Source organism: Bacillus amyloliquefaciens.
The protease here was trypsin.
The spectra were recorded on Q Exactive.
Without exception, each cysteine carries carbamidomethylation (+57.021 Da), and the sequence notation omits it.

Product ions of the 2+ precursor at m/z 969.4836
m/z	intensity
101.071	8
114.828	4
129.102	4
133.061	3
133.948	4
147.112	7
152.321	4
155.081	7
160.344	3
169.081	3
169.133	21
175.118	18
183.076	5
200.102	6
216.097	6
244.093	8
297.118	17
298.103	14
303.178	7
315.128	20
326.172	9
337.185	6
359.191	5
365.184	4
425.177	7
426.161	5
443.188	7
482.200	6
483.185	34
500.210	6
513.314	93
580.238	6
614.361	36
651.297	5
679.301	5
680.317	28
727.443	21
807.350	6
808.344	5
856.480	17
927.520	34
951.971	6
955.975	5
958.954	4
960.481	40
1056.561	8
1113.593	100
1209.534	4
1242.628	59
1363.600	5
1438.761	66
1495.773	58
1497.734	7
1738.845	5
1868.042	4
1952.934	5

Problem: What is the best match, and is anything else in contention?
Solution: QADQGPVEGEAELTPIQR, probability 99%

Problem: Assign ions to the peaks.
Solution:
  1113.593 y10
  513.314 y4
  1438.761 y13
  1242.628 y11
  1495.773 y14
  960.481 prec-H2O++
  614.361 y5
  483.185 b5-NH3
  927.520 y8
  727.443 y6
  315.128 b3
  175.118 y1
  297.118 b3-H2O
  856.480 y7
  298.103 b3-NH3
  326.172 int(PVE)
  101.071 a1
  244.093 int(DQ)
  1056.561 y9
  303.178 y2
  155.081 int(GP)
  425.177 b4-H2O
  443.188 b4
  500.210 b5
  216.097 int(DQ-CO)
  807.350 b8-H2O
  482.200 b5-H2O
  580.238 b6-NH3
  200.102 b2
  426.161 b4-NH3
  183.076 b2-NH3
  808.344 b8-NH3
  1738.845 y16
  679.301 b7-NH3

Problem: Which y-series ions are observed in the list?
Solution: y1, y2, y4, y5, y6, y7, y8, y9, y10, y11, y13, y14 and y16.

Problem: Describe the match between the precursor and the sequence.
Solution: Using the theoretical m/z of 969.4818, one obtains an error of +1.9 ppm.

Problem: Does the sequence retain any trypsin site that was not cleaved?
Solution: No, none.

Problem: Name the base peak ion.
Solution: The peak at m/z 1113.593 is assigned to y10, which represents the last 10 residues (GEAELTPIQR), charge 1+.